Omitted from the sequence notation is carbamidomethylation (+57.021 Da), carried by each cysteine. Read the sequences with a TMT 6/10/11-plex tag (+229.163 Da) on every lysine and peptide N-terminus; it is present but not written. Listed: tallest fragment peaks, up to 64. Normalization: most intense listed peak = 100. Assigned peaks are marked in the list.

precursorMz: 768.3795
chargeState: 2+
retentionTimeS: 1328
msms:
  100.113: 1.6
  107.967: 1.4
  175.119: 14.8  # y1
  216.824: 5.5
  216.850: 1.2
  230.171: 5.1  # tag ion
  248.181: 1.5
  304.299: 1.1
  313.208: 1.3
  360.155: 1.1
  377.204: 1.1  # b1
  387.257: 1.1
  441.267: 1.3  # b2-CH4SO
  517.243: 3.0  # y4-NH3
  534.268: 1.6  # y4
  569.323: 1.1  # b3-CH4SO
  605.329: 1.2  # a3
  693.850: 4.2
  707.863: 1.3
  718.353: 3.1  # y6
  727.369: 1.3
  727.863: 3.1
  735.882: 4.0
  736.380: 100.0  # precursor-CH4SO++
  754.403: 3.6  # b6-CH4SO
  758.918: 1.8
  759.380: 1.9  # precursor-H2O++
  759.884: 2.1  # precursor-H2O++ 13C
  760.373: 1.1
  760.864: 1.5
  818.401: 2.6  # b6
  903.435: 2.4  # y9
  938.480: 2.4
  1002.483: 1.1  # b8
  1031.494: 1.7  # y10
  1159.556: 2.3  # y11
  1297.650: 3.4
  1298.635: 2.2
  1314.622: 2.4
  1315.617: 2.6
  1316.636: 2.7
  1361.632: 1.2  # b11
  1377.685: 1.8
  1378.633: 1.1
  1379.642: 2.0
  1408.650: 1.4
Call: M[Oxidation]QQGGAPSPFDR [very strong]
Modified residues: oxidation on M1; Chemical formula: C62[13C]4H103N18[15N]O21S; Monoisotopic mass: 1534.7401 Da; Mass error: +2.8 ppm; Source protein: ATP-dependent 6-phosphofructokinase, platelet type (Pfkp, P47860); Species: Rattus norvegicus

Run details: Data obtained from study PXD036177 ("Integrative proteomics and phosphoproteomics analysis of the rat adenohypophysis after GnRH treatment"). The sample was taken from Rattus norvegicus. Proteolytic enzyme: trypsin. Fragmentation was carried out by HCD, with Q Exactive HF as the instrument.